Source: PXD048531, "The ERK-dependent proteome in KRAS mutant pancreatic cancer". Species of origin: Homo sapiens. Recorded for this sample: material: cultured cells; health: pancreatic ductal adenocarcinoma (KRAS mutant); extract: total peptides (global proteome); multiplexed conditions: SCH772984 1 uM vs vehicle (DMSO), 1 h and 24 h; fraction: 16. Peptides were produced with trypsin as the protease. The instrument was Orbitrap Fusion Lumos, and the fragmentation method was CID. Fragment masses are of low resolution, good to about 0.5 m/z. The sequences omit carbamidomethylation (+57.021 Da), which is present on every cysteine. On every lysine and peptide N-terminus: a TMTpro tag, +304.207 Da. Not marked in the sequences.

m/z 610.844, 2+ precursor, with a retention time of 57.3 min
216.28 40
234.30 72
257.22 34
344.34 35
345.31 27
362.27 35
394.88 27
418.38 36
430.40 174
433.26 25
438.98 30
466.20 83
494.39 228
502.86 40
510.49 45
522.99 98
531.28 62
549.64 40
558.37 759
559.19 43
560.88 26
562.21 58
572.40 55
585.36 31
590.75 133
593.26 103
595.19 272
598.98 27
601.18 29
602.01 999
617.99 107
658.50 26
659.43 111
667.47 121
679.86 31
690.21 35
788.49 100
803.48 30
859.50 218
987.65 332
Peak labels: 234.30 [y2 +QS], 362.27 [y3 +Q], 433.26 [y4 +A], 562.21 [y5 +E], 690.21 [y6 +Q], 803.48 [y7 +L], 418.38 [b1 +L], 531.28 [b2 +L], 659.43 [b3 +Q], 788.49 [b4 +E], 859.50 [b5 +A], 987.65 [b6 +Q], 602.01 [precursor-H2O++]
Putative peptide: LLQEAQQS
Confidence in the match: 99%
Other contenders: -
PTMs: only the fixed ones | Chemical formula: C46[13C]7H90N12[15N]2O18 | Calculated monoisotopic mass: 1219.6733 Da | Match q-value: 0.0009 | Protein match: m7GpppX diphosphatase (DCPS, Q96C86) | Location: 330-337 | Taxon: Homo sapiens | Neutral mass: 1219.673 Da | Residues whose order the peaks leave open: Q7-S8